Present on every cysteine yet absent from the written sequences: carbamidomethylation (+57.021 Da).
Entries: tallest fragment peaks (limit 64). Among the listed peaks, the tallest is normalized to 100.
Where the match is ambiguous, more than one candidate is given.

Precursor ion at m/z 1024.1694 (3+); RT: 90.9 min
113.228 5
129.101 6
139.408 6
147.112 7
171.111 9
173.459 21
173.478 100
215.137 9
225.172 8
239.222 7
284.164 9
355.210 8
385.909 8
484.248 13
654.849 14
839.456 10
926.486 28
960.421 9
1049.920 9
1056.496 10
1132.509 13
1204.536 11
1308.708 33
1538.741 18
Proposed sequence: VAMQDTSNLGDVSTLDDPSVVSEIIEAHK 0.90
Formula: C129H212N34O50S
Monoisotopic mass: 3069.4812 Da
Precursor error: +1.7 ppm
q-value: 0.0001
Protein's organism: Labeo rohita
Precursor neutral mass: 3069.486 Da
Fragment assignments:
- 147.11: y1
- 284.16: y2
- 355.21: y3
- 484.25: y4
- 839.46: y7
- 926.49: y8
- 1308.71: y12
- 654.85: y12^2+
- 1538.74: y14
- 171.11: b2
- 129.10: y1-18
- 215.14: internal-TL

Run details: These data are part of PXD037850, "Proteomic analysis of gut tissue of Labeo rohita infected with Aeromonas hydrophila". The sample analysed here came from Labeo rohita. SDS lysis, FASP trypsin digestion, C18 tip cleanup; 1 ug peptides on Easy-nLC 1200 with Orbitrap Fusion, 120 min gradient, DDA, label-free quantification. Sample conditions: material: intestine tissue; treatment: vehicle (PBS injection); time: 48 hours post infection. Digest: trypsin. Instrument: Orbitrap Fusion (fragmentation by HCD).